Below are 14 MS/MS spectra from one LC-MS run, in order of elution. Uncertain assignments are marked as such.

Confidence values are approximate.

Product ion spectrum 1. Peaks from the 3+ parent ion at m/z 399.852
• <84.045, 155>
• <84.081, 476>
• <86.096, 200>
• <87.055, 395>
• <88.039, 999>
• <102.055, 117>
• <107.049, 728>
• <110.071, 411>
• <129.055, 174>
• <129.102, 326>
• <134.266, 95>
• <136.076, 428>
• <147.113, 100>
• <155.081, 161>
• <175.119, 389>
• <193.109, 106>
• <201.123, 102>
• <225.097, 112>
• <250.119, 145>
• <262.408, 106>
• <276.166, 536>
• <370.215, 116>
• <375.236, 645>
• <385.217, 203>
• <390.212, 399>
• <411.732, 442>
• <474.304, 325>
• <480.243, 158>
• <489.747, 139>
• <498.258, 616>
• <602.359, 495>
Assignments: 175.119 (y1); 276.166 (y2); 375.236 (y3); 474.304 (y4); 602.359 (y5); 370.215 (y6^2+); 411.732 (y7-H3PO4^2+); 87.055 (a1); 250.119 (a2); 201.123 (int(VT)); 84.045 (Imm-Q-NH3); 110.071 (Imm-H); 136.076 (Imm-Y)
Assignment: NYT[Phospho]HQVVTR 95%
Elemental formula: C48H77N16O18P

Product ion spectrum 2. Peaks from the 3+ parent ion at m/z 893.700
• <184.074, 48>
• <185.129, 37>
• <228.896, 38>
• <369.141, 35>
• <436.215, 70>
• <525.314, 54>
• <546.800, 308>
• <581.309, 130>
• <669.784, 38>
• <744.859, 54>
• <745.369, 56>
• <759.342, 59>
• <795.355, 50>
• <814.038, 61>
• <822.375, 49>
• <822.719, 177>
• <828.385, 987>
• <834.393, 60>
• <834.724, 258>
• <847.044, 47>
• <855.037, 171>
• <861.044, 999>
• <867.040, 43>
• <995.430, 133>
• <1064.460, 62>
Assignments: 436.215 (y4); 795.355 (y7); 995.430 (y9); 525.314 (b5); 546.800 (b10^2+); 759.342 (b13^2+); 1064.460 (y10-H3PO4); 581.309 (b11-H3PO4^2+); 861.044 (precursor-H3PO4^3+)
Assignment: AVTPRPQRADS[Phospho]EES[Phospho]AETEESSSR 90%
Elemental formula: C99H165N33O50P2

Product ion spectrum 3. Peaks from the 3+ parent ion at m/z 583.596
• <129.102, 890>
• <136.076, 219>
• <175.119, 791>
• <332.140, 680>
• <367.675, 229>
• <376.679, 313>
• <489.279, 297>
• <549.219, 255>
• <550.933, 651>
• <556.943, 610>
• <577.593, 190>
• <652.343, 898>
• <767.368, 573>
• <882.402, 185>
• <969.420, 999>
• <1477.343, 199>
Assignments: 175.119 (y1); 489.279 (y4); 652.343 (y5); 767.368 (y6); 882.402 (y7); 969.420 (y8); 549.219 (b9^2+); 332.140 (b5-H2O^2+); 550.933 (precursor-H3PO4^3+); 577.593 (precursor-H2O^3+); 136.076 (Imm-Y)
Assignment: RRSNS[Phospho]VSDDYSVQR 40% / RRS[Phospho]NSVSDDYSVQR 35% / RRSNSVS[Phospho]DDYSVQR 10%
Positional isomers that this scan does not fully resolve.

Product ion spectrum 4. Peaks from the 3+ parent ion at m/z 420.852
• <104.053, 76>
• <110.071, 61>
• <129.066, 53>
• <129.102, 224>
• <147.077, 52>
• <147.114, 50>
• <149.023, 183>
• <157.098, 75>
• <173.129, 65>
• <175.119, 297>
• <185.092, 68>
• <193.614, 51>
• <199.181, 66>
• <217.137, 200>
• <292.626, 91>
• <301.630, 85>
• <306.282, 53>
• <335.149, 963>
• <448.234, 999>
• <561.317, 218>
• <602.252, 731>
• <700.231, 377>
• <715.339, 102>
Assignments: 175.119 (y1); 335.149 (y2); 448.234 (y3); 561.317 (y4); 700.231 (b6); 602.252 (b6-H3PO4); 301.630 (b6-H3PO4^2+); 715.339 (b7-H3PO4); 147.077 (a2)
Assignment: SSRS[Phospho]SDLLC[Carbamidomethyl]R 30% / SS[Phospho]RSSDLLC[Carbamidomethyl]R 25% / S[Phospho]SRSSDLLC[Carbamidomethyl]R 25% / SSRSS[Phospho]DLLC[Carbamidomethyl]R 5%
Positional isomers that this scan does not fully resolve.

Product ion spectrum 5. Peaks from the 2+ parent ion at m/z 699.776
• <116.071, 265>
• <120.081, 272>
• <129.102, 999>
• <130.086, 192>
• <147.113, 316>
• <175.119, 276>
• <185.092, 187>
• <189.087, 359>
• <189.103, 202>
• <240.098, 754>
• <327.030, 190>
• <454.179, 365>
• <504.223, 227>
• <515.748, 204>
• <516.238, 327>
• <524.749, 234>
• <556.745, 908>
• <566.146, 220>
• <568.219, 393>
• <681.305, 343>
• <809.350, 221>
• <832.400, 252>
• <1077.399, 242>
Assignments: 147.113 (y1); 454.179 (y3); 568.219 (y4); 681.305 (y5); 189.087 (b2); 129.102 (y1-H2O); 130.086 (y1-NH3); 504.223 (y4-CH4SO); 832.400 (y7-CH4SO); 556.745 (y9-H3PO4^2+); 120.081 (Imm-F)
Assignment: STS[Phospho]FSQLNC[Carbamidomethyl]M[Oxidation]K 65% / STSFS[Phospho]QLNC[Carbamidomethyl]M[Oxidation]K 30%
Positional isomers that this scan does not fully resolve.

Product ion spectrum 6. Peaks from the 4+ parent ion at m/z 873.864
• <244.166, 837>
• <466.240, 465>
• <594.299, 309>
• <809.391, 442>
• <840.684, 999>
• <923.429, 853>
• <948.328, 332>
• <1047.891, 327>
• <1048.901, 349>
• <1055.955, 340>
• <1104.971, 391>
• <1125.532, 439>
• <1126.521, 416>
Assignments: 466.240 (y4); 594.299 (y5); 809.391 (y7); 923.429 (y8); 1125.532 (y10); 1047.891 (b19^2+)
Assignment: AKPGVDQHDPDDS[Phospho]HEDAEAIC[Carbamidomethyl]TTNSQQSFGR 60%

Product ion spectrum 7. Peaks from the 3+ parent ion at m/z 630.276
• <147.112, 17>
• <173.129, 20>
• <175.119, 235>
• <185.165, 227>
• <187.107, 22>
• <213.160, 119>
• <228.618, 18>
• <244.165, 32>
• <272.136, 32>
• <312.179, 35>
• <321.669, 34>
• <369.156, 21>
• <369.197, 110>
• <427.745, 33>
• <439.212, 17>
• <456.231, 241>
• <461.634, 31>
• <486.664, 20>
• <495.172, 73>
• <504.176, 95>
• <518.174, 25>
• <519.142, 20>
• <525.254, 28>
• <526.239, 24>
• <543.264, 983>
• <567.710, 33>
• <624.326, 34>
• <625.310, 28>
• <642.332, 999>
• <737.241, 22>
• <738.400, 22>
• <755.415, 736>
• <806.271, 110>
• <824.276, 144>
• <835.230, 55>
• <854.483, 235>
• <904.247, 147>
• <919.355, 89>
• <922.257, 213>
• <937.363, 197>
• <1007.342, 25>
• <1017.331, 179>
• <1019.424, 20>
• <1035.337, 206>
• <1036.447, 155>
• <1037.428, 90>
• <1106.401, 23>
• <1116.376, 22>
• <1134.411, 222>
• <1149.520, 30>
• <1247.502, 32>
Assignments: 175.119 (y1); 312.179 (y2); 369.197 (y3); 456.231 (y4); 228.618 (y4^2+); 543.264 (y5); 272.136 (y5^2+); 642.332 (y6); 321.669 (y6^2+); 755.415 (y7); 854.483 (y8); 427.745 (y8^2+); 835.230 (b7); 922.257 (b8); 461.634 (b8^2+); 1035.337 (b9); 518.174 (b9^2+); 1134.411 (b10); 567.710 (b10^2+); 1247.502 (b11); 525.254 (y5-H2O); 526.239 (y5-NH3); 624.326 (y6-H2O); 625.310 (y6-NH3); 737.241 (b7-H3PO4); 824.276 (b8-H3PO4); 904.247 (b8-H2O); 937.363 (b9-H3PO4); 1017.331 (b9-H2O); 1149.520 (b11-H3PO4); 1007.342 (a9); 185.165 (int(IV-CO)); 187.107 (int(VS)); 213.160 (int(IV))
Assignment: GNS[Phospho]HEDDSIVIVSSGHR 99%
Elemental formula: C73H118N25O32P

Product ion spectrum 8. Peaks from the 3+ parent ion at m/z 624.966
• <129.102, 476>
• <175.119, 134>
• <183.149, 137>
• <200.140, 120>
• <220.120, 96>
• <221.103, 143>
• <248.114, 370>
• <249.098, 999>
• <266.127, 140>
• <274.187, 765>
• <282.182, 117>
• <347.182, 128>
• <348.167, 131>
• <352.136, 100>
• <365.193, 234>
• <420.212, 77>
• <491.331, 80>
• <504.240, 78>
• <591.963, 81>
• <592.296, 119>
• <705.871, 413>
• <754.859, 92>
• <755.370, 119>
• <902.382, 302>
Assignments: 175.119 (y1); 274.187 (y2); 504.240 (y4); 754.859 (y13^2+); 266.127 (b2); 365.193 (b3); 902.382 (y8-H3PO4); 705.871 (y13-H3PO4^2+); 248.114 (b2-H2O); 249.098 (b2-NH3); 347.182 (b3-H2O); 348.167 (b3-NH3); 200.140 (int(AK)); 282.182 (int(PIA))
Assignment: QHVPIAKVDS[Phospho]VDDDVR 90%
Elemental formula: C76H126N23O30P

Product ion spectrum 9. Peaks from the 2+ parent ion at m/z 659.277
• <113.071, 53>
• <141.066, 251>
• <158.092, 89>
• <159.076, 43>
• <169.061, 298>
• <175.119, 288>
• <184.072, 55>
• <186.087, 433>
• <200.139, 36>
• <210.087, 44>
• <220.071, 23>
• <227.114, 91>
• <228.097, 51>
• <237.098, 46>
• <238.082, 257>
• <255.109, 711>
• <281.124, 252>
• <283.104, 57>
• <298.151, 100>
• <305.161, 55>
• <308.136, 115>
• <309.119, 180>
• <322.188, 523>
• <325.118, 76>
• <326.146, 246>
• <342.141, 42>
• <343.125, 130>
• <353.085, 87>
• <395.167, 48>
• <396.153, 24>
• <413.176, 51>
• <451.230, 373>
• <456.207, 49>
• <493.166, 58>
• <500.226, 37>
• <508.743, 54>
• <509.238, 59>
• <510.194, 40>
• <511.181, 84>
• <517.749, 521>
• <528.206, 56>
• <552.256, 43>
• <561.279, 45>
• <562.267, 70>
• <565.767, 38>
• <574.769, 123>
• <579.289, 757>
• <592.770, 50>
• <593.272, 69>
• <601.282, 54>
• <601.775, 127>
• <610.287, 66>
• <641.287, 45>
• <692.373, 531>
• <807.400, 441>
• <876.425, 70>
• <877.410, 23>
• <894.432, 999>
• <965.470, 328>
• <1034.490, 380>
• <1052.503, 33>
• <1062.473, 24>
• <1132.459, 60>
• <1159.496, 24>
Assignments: 175.119 (y1); 322.188 (y2); 451.230 (y3); 579.289 (y4); 692.373 (y5); 807.400 (y6); 894.432 (y7); 965.470 (y8); 1132.459 (y9); 186.087 (b2); 353.085 (b3); 305.161 (y2-NH3); 561.279 (y4-H2O); 562.267 (y4-NH3); 876.425 (y7-H2O); 877.410 (y7-NH3); 1034.490 (y9-H3PO4); 517.749 (y9-H3PO4^2+); 574.769 (y10-H3PO4^2+); 169.061 (b2-NH3); 255.109 (b3-H3PO4); 326.146 (b4-H3PO4); 413.176 (b5-H3PO4); 528.206 (b6-H3PO4); 641.287 (b7-H3PO4); 158.092 (a2); 610.287 (precursor-H3PO4^2+); 141.066 (int(AS-H2O)); 159.076 (int(AS))
Assignment: ANS[Phospho]ASDIQEFR 99%
Elemental formula: C51H81N16O23P

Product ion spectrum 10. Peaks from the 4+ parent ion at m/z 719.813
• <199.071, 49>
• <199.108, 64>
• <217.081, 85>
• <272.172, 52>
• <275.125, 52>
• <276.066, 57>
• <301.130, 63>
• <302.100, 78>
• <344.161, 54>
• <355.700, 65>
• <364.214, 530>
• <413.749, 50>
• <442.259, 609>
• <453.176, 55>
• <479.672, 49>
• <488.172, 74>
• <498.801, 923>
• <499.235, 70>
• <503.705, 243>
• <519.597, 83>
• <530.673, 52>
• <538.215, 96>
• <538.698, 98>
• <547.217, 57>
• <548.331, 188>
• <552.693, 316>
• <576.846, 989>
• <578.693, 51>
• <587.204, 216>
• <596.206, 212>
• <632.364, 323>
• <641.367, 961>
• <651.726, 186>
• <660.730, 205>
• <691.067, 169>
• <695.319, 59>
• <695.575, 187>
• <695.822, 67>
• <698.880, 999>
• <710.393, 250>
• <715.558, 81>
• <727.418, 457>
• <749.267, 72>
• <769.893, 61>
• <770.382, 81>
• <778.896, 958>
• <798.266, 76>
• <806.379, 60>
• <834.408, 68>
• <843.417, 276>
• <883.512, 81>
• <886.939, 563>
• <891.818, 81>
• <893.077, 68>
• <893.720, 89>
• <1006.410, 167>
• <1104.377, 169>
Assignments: 272.172 (y2); 727.418 (y6); 364.214 (y6^2+); 413.749 (y7^2+); 883.512 (y8); 442.259 (y8^2+); 498.801 (y9^2+); 548.331 (y10^2+); 576.846 (y11^2+); 641.367 (y12^2+); 698.880 (y13^2+); 778.896 (y14^2+); 519.597 (y14^3+); 843.417 (y15^2+); 886.939 (y16^2+); 199.108 (b2); 499.235 (b4); 488.172 (b8^2+); 1104.377 (b9); 552.693 (b9^2+); 596.206 (b10^2+); 660.730 (b11^2+); 798.266 (b13^2+); 710.393 (y6-NH3); 355.700 (y6-NH3^2+); 632.364 (y12-H2O^2+); 769.893 (y14-H2O^2+); 770.382 (y14-NH3^2+); 834.408 (y15-H2O^2+); 344.161 (b3-H2O); 1006.410 (b9-H3PO4); 503.705 (b9-H3PO4^2+); 547.217 (b10-H3PO4^2+); 587.204 (b10-H2O^2+); 651.726 (b11-H2O^2+); 749.267 (b13-H3PO4^2+); 695.319 (precursor-H3PO4^4+); 715.558 (precursor-NH3^4+); 199.071 (int(ES-H2O)); 217.081 (int(ES)); 275.125 (int(HH)); 276.066 (int(C[Carbamidomethyl]D)); 301.130 (int(YH)); 302.100 (int(DGE)); 695.575 (precursor-H3PO4^4+ 13C); 695.822 (precursor-H3PO4^4+ 13C2)
Assignment: TPYHHS[Phospho]DGESEC[Carbamidomethyl]DEGVLGVPTTRPR 85% / T[Phospho]PYHHSDGESEC[Carbamidomethyl]DEGVLGVPTTRPR 10%
Positional isomers that this scan does not fully resolve.
Elemental formula: C116H179N36O46PS

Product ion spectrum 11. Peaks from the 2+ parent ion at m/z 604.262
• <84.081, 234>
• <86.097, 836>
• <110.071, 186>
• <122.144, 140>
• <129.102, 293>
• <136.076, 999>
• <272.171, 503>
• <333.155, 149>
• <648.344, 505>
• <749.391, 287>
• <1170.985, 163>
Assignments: 272.171 (y2); 648.344 (y6); 749.391 (y7); 136.076 (Imm-Y)
Assignment: SGS[Phospho]FTGGVYPR 55% / S[Phospho]GSFTGGVYPR 35%
Positional isomers that this scan does not fully resolve.

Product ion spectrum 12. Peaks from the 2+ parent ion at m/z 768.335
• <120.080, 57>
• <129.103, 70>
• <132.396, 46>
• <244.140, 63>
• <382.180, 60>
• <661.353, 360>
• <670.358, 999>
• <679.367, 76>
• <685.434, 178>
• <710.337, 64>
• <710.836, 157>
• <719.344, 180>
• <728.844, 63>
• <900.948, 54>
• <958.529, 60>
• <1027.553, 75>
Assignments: 685.434 (y6); 958.529 (y9); 244.140 (b2); 1027.553 (y10-H3PO4); 719.344 (precursor-H3PO4^2+)
Assignment: RSS[Phospho]S[Phospho]ASDLGIINR 50% / RSS[Phospho]SAS[Phospho]DLGIINR 15% / RS[Phospho]SS[Phospho]ASDLGIINR 10%
Positional isomers that this scan does not fully resolve.

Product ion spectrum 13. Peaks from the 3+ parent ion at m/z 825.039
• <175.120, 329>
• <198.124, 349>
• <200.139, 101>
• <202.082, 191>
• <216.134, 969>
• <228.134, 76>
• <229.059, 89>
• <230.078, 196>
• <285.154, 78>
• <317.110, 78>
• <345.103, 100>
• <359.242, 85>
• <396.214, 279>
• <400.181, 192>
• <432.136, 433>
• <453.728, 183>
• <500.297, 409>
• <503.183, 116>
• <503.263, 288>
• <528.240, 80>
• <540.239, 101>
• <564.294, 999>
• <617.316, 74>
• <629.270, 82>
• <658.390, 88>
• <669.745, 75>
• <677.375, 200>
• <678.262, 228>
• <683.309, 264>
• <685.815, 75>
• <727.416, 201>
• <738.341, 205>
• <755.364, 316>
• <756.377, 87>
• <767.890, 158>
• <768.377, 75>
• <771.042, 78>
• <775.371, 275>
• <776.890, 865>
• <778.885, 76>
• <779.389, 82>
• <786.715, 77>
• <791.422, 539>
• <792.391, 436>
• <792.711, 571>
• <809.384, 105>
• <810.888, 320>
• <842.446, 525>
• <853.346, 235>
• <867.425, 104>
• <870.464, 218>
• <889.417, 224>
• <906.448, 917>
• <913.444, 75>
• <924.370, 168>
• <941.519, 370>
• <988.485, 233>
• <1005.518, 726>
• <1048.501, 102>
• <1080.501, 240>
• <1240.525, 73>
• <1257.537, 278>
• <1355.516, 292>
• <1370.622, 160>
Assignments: 175.120 (y1); 564.294 (y5); 677.375 (y6); 791.422 (y7); 396.214 (y7^2+); 906.448 (y8); 453.728 (y8^2+); 1005.518 (y9); 503.263 (y9^2+); 617.316 (y11^2+); 775.371 (y14^2+); 810.888 (y15^2+); 867.425 (y16^2+); 988.485 (y18^2+); 216.134 (b2); 853.346 (b7); 1355.516 (b12); 678.262 (b12^2+); 500.297 (y5-CH4SO); 842.446 (y8-CH4SO); 889.417 (y8-NH3); 941.519 (y9-CH4SO); 778.885 (y15-CH4SO^2+); 1080.501 (y20-H3PO4^2+); 198.124 (b2-H2O); 285.154 (b3-H3PO4); 400.181 (b4-H3PO4); 528.240 (b5-H3PO4); 755.364 (b7-H3PO4); 913.444 (b9-H3PO4); 1257.537 (b12-H3PO4); 629.270 (b12-H3PO4^2+); 669.745 (b12-NH3^2+); 1370.622 (b13-H3PO4); 685.815 (b13-H3PO4^2+); 792.391 (precursor-H3PO4^3+); 200.139 (int(NL-CO)); 202.082 (int(SN)); 228.134 (int(NL)); 230.078 (int(ND)); 317.110 (int(SND)); 345.103 (int(NDD)); 432.136 (int(SNDD)); 779.389 (y15-CH4SO^2+ 13C)
Assignment: SKS[Phospho]DQNLASNDDIVDNLGGM[Oxidation]KR 95%
Elemental formula: C95H162N31O42PS

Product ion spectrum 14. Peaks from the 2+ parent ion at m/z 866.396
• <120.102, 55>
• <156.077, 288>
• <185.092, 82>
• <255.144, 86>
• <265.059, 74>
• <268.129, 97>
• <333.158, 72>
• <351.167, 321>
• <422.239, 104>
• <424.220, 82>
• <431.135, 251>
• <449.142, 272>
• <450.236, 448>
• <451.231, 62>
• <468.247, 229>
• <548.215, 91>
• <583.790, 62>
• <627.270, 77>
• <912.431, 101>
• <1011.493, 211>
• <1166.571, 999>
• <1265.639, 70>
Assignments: 156.077 (y1); 255.144 (y2); 627.270 (y5); 1166.571 (y10); 583.790 (y10^2+); 1265.639 (y11); 265.059 (b2); 268.129 (b3-H3PO4); 449.142 (b4-H2O); 468.247 (b5-H3PO4); 548.215 (b5-H2O)
Assignment: S[Phospho]PTTVPTDLLDQEVH 80% / SPT[Phospho]TVPTDLLDQEVH 15%
Positional isomers that this scan does not fully resolve.

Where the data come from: Biological source: Caenorhabditis elegans. Recorded for this sample: material: whole animals, neuronal proteins labelled by TurboID; genotype: pan-neuronal pkc-1(A160E) gain of function; pan-neuronal TurboID; time: young adult; extract: streptavidin-enriched proteins, phosphopeptides. The digesting enzyme was trypsin. Instrument: Q Exactive HF, HCD.